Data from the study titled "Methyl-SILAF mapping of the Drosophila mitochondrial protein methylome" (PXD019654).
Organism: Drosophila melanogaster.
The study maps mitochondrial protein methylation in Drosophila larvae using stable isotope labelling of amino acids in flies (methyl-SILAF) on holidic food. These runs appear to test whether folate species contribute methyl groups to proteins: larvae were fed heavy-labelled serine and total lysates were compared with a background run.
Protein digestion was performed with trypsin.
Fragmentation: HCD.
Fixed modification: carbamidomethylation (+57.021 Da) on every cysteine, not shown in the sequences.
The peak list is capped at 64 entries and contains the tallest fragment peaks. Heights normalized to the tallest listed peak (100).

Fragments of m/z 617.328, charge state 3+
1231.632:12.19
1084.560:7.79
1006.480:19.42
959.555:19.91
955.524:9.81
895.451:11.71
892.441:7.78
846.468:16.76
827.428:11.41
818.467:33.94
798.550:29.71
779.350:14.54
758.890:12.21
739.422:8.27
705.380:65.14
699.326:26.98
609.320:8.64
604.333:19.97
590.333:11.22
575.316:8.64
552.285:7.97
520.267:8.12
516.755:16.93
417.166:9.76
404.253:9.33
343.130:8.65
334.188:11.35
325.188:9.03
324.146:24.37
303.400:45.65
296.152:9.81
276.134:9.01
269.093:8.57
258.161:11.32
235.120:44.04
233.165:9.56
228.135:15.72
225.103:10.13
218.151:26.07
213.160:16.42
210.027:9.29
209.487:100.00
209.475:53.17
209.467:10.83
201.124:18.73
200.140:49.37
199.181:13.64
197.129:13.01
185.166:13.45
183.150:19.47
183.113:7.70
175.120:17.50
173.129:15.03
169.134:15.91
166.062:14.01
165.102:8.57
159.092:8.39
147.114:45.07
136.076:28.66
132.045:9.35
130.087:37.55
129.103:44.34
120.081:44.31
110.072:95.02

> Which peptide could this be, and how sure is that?
VPHWVFEHLTAESVAK
Estimated confidence: very strong, 99%

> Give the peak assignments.
110.072	Imm-H
705.380	y7
200.140	y2-H2O
147.114	y1
129.103	y1-H2O
120.081	Imm-F
130.087	y1-NH3
818.467	y8
218.151	y2
604.333	y6
201.124	y2-NH3
516.755	b8²⁺
169.134	a2
197.129	b2
758.890	y13²⁺
1231.632	y11
895.451	b7
827.428	y14²⁺
334.188	b3
955.524	y9
404.253	y4
159.092	Imm-W
520.267	b4
1084.560	y10

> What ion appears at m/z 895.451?
The ion b7 accounts for m/z 895.451: the first 7 residues (VPHWVFE), charge 1+.

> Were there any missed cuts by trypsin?
None present.

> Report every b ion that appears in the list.
b2, b3, b4, b7 and b8.

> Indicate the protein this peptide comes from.
Endonuclease (EndoG, Q7JXB9), residues 103 to 118.